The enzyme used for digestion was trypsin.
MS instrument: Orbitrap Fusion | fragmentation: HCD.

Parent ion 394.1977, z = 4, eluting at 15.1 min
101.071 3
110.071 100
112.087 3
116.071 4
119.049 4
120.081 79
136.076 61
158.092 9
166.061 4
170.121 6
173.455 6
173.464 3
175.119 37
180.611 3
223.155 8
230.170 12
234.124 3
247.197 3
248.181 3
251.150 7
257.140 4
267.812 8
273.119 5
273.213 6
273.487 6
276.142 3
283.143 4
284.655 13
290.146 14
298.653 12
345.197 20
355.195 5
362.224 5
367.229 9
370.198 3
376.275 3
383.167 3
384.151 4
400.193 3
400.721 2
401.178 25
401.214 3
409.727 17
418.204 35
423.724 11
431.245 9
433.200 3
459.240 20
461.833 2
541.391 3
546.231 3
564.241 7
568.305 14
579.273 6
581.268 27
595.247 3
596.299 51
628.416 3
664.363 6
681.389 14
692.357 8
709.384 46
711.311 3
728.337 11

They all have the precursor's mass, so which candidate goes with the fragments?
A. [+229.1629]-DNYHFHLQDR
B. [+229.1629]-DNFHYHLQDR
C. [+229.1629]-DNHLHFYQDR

C = [+229.1629]-DNHLHFYQDR. A count of matched b and y ions gives 5 for A, 5 for B and 13 for C.

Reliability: 0.99
Assignments:
101.071 imm Q
110.071 imm H
112.087 imm R-NH3
120.081 imm F
136.076 imm Y
158.092 y1-NH3
175.119 y1
223.155 int HL-CO
230.170 intact tag
251.150 int HL
273.119 y2-NH3
290.146 y2
298.653 b3++
345.197 b1
355.195 b4++
400.193 y3-H2O
401.178 y3-NH3
418.204 y3
423.724 b5++
431.245 a2
433.200 y6++
459.240 b2
564.241 y4-NH3
568.305 a3
579.273 b3-NH3
581.268 y4
596.299 b3
681.389 a4
692.357 b4-NH3
709.384 b4
711.311 y5-NH3
728.337 y5